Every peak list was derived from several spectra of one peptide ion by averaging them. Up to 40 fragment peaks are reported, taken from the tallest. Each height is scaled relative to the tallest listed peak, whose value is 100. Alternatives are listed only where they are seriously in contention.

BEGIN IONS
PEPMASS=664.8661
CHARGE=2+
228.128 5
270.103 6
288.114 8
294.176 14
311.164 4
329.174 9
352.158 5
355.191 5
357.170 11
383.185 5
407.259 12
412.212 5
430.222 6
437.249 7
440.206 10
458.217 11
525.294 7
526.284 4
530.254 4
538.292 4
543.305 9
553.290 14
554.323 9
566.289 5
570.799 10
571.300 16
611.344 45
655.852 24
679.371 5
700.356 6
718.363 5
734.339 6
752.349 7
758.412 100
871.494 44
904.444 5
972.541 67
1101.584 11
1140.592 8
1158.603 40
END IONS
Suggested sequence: GLGETIFGFIFK - 99%
Modifications: none
Formula: C66H97N13O16
Calculated monoisotopic mass: 1327.7176 Da
Residues whose order the peaks leave open: G1-L2, F11-K12
What each peak is: y6 at 758.412, y8 at 972.541, y5 at 611.344, y7 at 871.494, y10 at 1158.603, prec-18(2+) at 655.852, b6 at 571.300, y2 at 294.176, b6-18 at 553.290, y3 at 407.259, y9 at 1101.584, b4 at 357.170, b5 at 458.217, y10-18(2+) at 570.799, b5-18 at 440.206, y4 at 554.323, a6 at 543.305, a4 at 329.174, y10-18 at 1140.592, internal-GET at 288.114, internal-GET-18 at 270.103, a5 at 430.222, b7-18 at 700.356, internal-FGF at 352.158, b9-18 at 904.444, b3 at 228.128, b7 at 718.363

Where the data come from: Sampled organism(s): Zea mays. Peptides were fragmented with CID.